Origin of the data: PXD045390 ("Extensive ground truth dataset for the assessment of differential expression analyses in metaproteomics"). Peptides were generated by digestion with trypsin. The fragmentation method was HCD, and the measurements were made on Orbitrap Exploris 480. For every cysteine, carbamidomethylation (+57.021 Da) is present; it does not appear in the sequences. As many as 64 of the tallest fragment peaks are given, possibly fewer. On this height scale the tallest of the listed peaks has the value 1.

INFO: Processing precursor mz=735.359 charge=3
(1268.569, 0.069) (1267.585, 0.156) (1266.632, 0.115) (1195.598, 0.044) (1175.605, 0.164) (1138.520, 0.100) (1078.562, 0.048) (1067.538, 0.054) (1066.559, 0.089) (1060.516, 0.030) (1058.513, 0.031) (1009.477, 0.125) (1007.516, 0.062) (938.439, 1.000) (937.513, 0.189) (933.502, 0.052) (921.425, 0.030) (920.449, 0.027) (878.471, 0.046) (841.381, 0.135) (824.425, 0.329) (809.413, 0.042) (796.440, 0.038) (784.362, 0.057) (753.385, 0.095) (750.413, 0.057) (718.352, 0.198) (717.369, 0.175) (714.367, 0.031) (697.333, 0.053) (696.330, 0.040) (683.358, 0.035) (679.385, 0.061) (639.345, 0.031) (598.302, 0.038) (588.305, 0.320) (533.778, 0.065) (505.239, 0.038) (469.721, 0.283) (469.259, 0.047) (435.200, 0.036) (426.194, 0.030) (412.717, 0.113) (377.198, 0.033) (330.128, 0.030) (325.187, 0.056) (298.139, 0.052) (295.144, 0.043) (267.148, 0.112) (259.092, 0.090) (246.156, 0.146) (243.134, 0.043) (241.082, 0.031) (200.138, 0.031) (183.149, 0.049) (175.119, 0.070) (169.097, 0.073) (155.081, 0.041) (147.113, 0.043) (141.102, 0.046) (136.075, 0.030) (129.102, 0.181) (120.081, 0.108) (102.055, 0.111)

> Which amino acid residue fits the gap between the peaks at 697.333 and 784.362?
The match is serine (S): gap 87.029, residue mass 87.032.

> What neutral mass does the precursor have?
2203.055 Da, from (m/z − 1.00728) × 3.

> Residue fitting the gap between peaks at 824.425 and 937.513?
Delta = 113.088; match: leucine or isoleucine (L/I) (residue mass 113.084).

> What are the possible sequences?
KPGGDALNAIEEAPGSYVMER
Estimated probability: 99%

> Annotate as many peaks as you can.
102.06 E immonium, 136.08 Y immonium, 141.10 int. AP-CO, 155.08 int. PG, 169.10 int. AP, 175.12 y1, 241.08 int. EE-H2O, 243.13 int. IE, 259.09 int. EE, 298.14 int. EAP, 330.13 int. EEA, 377.20 b8(2+), 412.72 b9(2+), 435.20 y3, 469.26 b10(2+), 469.72 y8(2+), 505.24 y9(2+), 533.78 b11(2+), 598.30 b12(2+), 639.35 b7, 697.33 y5, 753.39 b8, 784.36 y6, 824.43 b9, 841.38 y7, 937.51 b10, 938.44 y8, 1009.48 y9, 1066.56 b11, 1138.52 y10, 1195.60 b12, 1266.63 b13
Probable second peptide in the scan: FFPAEQAGGAAYLK, charge 2, m/z 735.38; its peaks: 147.11 y1, 295.14 b2, 750.41 y8, 878.47 y9, 1007.52 y10, 1175.61 y12